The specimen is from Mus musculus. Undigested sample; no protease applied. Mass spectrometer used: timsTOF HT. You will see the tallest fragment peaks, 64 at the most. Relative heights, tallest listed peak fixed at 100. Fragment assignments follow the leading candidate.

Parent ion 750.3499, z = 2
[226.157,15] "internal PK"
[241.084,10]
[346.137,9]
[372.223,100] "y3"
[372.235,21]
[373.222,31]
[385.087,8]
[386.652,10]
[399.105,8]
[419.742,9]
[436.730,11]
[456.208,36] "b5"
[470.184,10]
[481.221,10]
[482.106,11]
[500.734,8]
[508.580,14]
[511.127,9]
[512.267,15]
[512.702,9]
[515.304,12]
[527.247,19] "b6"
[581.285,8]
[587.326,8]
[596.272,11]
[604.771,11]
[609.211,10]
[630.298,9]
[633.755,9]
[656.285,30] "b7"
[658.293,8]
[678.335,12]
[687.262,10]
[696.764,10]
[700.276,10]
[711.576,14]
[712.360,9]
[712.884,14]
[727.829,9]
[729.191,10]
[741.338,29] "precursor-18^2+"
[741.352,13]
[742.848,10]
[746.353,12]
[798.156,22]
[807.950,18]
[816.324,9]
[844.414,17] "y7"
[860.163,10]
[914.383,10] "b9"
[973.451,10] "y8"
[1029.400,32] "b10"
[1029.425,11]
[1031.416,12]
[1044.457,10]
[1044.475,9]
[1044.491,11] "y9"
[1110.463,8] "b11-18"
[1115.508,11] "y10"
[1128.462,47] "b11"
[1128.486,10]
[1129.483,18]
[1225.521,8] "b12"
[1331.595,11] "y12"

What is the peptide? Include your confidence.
{"PASEAAEEEDVPKQ": "high, 99%"}